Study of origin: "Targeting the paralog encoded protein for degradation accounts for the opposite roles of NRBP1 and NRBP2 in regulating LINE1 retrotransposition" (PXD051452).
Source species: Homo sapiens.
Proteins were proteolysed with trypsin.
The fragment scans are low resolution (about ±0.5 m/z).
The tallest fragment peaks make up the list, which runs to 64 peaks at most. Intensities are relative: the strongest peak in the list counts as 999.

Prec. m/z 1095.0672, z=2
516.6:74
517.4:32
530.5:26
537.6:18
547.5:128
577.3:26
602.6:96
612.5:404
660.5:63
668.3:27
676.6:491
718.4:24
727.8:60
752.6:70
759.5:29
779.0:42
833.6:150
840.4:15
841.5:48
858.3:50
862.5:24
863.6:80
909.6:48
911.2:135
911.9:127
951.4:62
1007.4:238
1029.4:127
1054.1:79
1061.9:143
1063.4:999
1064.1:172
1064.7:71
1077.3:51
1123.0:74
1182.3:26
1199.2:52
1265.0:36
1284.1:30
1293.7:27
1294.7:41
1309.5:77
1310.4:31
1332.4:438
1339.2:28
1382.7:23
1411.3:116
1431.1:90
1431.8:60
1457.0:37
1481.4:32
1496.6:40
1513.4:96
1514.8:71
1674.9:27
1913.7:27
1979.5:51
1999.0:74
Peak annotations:
m/z 676.6: y6
m/z 862.5: y8
m/z 1431.1: y13
m/z 911.2: y16²⁺
m/z 516.6: b4
m/z 759.5: b6
m/z 840.4: b7-H2O
m/z 841.5: b7-NH3
m/z 517.4: b4 iso1
Top candidate: [+26.0157]-NLDFQDVLDKLADM[+15.9949]GIAIR [35%]
Measured neutral mass: 2188.120 Da